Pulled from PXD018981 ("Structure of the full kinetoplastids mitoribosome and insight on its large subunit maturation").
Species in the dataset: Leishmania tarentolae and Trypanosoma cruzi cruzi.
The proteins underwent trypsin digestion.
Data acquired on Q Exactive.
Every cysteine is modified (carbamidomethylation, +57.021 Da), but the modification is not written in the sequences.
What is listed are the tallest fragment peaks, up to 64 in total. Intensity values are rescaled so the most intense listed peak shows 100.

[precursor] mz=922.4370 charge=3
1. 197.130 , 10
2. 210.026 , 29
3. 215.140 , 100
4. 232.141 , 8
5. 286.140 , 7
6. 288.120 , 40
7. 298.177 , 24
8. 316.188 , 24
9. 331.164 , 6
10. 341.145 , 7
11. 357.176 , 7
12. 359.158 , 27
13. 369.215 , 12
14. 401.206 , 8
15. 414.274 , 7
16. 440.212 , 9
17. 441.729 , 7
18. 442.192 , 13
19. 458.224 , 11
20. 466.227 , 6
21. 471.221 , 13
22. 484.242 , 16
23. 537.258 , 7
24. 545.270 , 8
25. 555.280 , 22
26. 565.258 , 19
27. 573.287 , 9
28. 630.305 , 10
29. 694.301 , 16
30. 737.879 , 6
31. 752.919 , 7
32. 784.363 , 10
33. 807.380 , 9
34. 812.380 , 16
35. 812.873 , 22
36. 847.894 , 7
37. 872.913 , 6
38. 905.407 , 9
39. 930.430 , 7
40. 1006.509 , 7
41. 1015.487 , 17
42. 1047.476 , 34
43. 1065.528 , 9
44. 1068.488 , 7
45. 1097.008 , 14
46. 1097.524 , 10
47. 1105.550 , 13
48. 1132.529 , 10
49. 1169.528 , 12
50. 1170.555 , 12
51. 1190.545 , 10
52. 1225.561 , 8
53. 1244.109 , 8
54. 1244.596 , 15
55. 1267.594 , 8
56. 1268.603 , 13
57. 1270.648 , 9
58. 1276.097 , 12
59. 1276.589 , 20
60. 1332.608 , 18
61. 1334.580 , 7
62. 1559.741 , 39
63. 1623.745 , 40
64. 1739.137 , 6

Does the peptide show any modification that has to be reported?
Yes, it has oxidation on M23.

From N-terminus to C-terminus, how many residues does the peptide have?
The peptide is 25 residues long.

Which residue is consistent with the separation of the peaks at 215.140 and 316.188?
That is a gap of 101.048, so it matches threonine (T) (residue mass 101.048).

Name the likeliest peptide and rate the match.
TITADAVGLDNAPGHYTNFLEWM(+15.99)GR, probability 98%

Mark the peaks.
197.130 = b2-H2O, 215.140 = b2, 232.141 = y2, 286.140 = internal-DAV, 288.120 = internal-TAD, 298.177 = b3-H2O, 316.188 = b3, 357.176 = internal-ADAV, 359.158 = internal-TADA, 369.215 = b4-H2O, 401.206 = internal-ITAD, 484.242 = b5-H2O, 555.280 = b6-H2O, 565.258 = y4, 573.287 = b6, 630.305 = y5-CH4SO, 694.301 = y5, 807.380 = y6, 812.380 = y13++, 847.894 = y14++, 1015.487 = y18-CH4SO++, 1047.476 = y18++, 1068.488 = y8, 1097.008 = y19++, 1105.550 = y9-CH4SO, 1132.529 = y20++, 1169.528 = y9, 1225.561 = y22++, 1267.594 = b23++, 1268.603 = y10-CH4SO, 1276.097 = y23++, 1276.589 = y23++ iso1, 1332.608 = y10, 1559.741 = y13-CH4SO, 1623.745 = y13

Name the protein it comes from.
Ribosomal protein S9 (LtaPh_2314400, A0A640KID9, Leishmania tarentolae), residues 192 to 216.

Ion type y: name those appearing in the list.
y2, y4, y5, y6, y8, y9, y10, y13, y14, y18, y19, y20, y22 and y23.

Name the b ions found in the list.
b2, b3, b6 and b23.